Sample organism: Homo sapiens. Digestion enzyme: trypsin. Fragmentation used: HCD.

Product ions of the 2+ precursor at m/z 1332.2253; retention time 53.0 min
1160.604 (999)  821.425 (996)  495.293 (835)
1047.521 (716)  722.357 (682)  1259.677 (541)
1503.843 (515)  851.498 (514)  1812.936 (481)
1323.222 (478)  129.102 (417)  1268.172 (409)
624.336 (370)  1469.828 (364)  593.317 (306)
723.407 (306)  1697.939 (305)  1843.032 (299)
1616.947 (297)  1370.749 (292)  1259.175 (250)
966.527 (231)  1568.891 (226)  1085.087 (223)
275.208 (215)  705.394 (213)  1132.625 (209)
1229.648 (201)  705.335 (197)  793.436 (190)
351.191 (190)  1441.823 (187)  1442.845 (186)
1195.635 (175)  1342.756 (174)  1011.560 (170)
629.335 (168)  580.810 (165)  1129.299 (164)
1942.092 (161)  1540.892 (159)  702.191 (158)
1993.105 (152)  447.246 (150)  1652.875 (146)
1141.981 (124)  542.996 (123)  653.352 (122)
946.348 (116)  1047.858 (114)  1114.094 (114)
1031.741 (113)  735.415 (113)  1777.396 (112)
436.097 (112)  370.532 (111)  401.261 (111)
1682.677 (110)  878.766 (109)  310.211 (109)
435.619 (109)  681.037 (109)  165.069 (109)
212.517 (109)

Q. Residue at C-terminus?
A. Residue: lysine (K).

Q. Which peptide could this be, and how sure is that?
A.
1. GHRIEEVPELPLVVEDKVEGYKK (confidence 99%)

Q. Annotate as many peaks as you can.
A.
- 275.21: y_2
- 495.29: y_4
- 624.34: y_5
- 723.41: y_6
- 851.50: y_7
- 966.53: y_8
- 1503.84: y_13
- 1616.95: y_14
- 1843.03: y_16
- 1942.09: y_17
- 351.19: b_3
- 593.32: b_5
- 722.36: b_6
- 821.43: b_7
- 1047.52: b_9
- 1160.60: b_10
- 629.34: b_11^2
- 1370.75: b_12
- 1469.83: b_13
- 735.42: b_13^2
- 1568.89: b_14
- 1697.94: b_15
- 1812.94: b_16
- 1085.09: b_19^2
- 1259.18: b_22^2
- 129.10: y_1-H2O
- 705.39: y_6-H2O
- 447.25: b_4-NH3
- 705.34: b_6-NH3
- 1011.56: b_18-H2O^2
- 793.44: a_7
- 1342.76: a_12
- 1441.82: a_13
- 1540.89: a_14
- 1323.22: prec-H2O^2
- 310.21: internal PLV
- 653.35: internal PLVVED
- 1259.68: b_22^2 isotope

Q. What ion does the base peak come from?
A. Identity of m/z 1160.604: b_10 - the first 10 residues (GHRIEEVPEL), charge 1+.

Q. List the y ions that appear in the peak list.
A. y2, y4, y5, y6, y7, y8, y13, y14, y16 and y17.